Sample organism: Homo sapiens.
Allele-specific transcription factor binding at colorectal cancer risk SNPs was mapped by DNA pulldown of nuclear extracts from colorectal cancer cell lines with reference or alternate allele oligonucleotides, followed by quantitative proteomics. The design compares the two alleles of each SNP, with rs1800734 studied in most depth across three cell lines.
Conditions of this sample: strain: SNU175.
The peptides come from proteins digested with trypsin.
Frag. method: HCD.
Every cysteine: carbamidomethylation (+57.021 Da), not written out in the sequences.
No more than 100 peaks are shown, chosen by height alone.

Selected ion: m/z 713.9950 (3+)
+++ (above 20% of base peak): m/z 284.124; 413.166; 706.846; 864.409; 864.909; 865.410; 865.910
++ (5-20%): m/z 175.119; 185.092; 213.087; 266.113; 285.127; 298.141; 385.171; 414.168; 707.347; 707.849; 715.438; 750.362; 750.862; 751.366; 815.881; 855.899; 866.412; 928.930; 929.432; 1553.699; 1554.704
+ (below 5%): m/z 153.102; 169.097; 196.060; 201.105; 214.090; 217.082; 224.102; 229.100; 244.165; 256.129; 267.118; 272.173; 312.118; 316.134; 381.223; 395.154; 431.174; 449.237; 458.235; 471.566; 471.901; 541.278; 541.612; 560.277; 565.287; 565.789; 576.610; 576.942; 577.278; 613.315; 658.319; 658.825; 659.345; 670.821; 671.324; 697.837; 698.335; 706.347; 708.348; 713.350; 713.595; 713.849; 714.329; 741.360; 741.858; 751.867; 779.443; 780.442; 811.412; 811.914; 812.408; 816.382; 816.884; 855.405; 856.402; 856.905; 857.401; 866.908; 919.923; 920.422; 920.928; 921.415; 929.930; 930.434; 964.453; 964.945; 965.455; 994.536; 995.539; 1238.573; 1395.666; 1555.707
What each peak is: 175.12 is y1 +R | 458.24 is y4 +PAD | 565.29 is y11^2+ | 658.32 is y13^2+ +GE | 706.85 is y14^2+ +P | 750.36 is y15^2+ +S | 815.88 is y16^2+ +M | 864.41 is y17^2+ +P | 928.93 is y18^2+ +Q[Deamidated] | 964.45 is y19^2+ +A | 213.09 is b2 +DP | 284.12 is b3 +A | 413.17 is b4 +Q[Deamidated] | 811.41 is y8-18 | 1395.67 is y14-17 | 697.84 is y14-18^2+ | 698.34 is y14-17^2+ | 741.36 is y15-18^2+ | 855.41 is y17-18^2+ | 919.92 is y18-18^2+ | 266.11 is b3-18 | 395.15 is b4-18 | 185.09 is a2 | 256.13 is a3 | 385.17 is a4 | 169.10 is internal-PA | 201.11 is internal-PM-28 | 229.10 is internal-PM | 298.14 is internal-PAQ[Deamidated] | 316.13 is internal-PMS | 214.09 is b2 isotope | 267.12 is b3-18 isotope | 285.13 is b3 isotope | 414.17 is b4 isotope | 565.79 is y11^2+ isotope | 658.83 is y13^2+ isotope | 707.35 is y14^2+ isotope | 707.85 is y14^2+ 2nd isotope | 708.35 is y14^2+ 3rd isotope | 741.86 is y15-18^2+ isotope | 750.86 is y15^2+ isotope | 751.37 is y15^2+ 2nd isotope | 751.87 is y15^2+ 3rd isotope | 816.38 is y16^2+ isotope | 816.88 is y16^2+ 2nd isotope | 855.90 is y17-18^2+ isotope | 856.40 is y17-18^2+ 2nd isotope | 856.91 is y17-18^2+ 3rd isotope | 864.91 is y17^2+ isotope | 865.41 is y17^2+ 2nd isotope | 865.91 is y17^2+ 3rd isotope | 920.42 is y18-18^2+ isotope | 920.93 is y18-18^2+ 2nd isotope | 929.43 is y18^2+ isotope | 929.93 is y18^2+ 2nd isotope | 930.43 is y18^2+ 3rd isotope
Plausible peptides:
1. DPAQ[Deamidated]PMSPGEATQSGARPADR 99%
Molecular formula: C86H138N28O34S; Theoretical neutral mass: 2138.9651 Da; Precursor error: -0.9 ppm; Bonds covered: 10 of 20; From protein: Myb-binding protein 1A (MYBBP1A, Q9BQG0); Precursor neutral mass: 2138.963 Da